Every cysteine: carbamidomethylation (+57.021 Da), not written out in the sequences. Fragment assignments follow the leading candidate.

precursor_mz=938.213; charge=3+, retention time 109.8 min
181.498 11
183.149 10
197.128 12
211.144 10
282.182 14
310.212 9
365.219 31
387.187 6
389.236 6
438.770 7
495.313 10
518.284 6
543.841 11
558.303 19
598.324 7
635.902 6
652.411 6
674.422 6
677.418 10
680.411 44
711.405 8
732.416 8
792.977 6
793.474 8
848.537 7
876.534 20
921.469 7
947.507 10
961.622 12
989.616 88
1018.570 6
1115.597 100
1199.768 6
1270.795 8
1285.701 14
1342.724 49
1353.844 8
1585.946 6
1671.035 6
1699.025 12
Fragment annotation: y4 (518.284); y6 +TL (732.416); y8 +SQ (947.507); y10 +PA (1115.597); y10(2+) (558.303); y12 +GL (1285.701); y13 +G (1342.724); b6 (680.411); b7(2+) +P (389.236); b8 +V (876.534); b8(2+) (438.770); b9 +L (989.616); b9(2+) (495.313); b10(2+) +P (543.841); b12 +LA (1270.795); b12(2+) (635.902); b16(2+) (792.977); y3-18 (387.187); b13-18(2+) (677.418); a6 (652.411); a8 (848.537); a9 (961.622); internal LP-28 (183.149); internal PV (197.128); internal LP (211.144); internal LPA (282.182); internal IPV (310.212); internal PASQTL (598.324); b16(2+) isotope (793.474)
Proposed peptide: ERLPAIPVLPLATVGGLPASQTLIEEK (very high)
Mods: none | Calculated monoisotopic mass: 2811.6110 Da | Intensity explained: 83% | Backbone bonds with an ion: 13 of 26 | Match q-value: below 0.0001 | From protein: Alveolin domain containing intermediate filament IMC14 (ALV9, A0A125YGR4) | Protein positions: 13-39 | Neutral mass: 2811.617 Da

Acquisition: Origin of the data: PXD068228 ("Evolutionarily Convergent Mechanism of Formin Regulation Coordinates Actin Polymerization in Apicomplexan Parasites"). The sample under study is from Toxoplasma gondii ME49. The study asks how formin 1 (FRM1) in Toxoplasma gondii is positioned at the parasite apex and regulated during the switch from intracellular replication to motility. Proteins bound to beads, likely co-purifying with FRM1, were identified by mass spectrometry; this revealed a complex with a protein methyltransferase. Sample conditions: strain: ME49; extract: in-gel tryptic digest. Proteins were digested with trypsin. Instrument | Orbitrap Eclipse.